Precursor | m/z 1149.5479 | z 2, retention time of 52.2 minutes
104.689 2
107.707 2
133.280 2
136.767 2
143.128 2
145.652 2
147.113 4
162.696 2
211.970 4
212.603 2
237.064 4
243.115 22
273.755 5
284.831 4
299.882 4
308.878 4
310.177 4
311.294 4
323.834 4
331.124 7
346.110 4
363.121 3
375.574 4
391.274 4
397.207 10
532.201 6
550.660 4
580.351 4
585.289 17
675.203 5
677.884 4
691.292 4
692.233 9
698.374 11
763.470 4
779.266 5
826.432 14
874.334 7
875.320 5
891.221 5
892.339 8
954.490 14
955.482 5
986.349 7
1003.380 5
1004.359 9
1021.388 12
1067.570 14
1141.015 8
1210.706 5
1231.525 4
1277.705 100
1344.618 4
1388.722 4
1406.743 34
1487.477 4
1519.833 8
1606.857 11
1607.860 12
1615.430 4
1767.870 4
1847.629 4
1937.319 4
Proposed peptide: SDQSNC(cam)SLEPLLQQLSTSYK
Chance of being right: 0.99
Alternatives: none close
Modifications: carbamidomethylation on C6; Precursor mass error: -1.4 ppm; Intensity explained: 69%; Cleavages seen: 14 of 19; Order not shown by the fragments: S1-Q3, S4-N5, P10-L11, S16-T17
Fragment matches:
y1: 147.113
y2: 310.177
b3: 331.124
y3: 397.207
b5: 532.201
y5: 585.289
b6-NH3: 675.203
b6: 692.233
y6: 698.374
b7: 779.266
y7: 826.432
b8-H2O: 874.334
b8-NH3: 875.320
b8: 892.339
y8: 954.490
b9-H2O: 1003.380
b9-NH3: 1004.359
b9: 1021.388
y9: 1067.570
b11: 1231.525
y11: 1277.705
b12: 1344.618
y12-H2O: 1388.722
y12: 1406.743
y13: 1519.833
y14: 1606.857
y14 isotope: 1607.860

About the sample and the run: Recorded for this sample: run type: standard. For these spectra the fragmentation method was HCD. Source: synthetic peptides.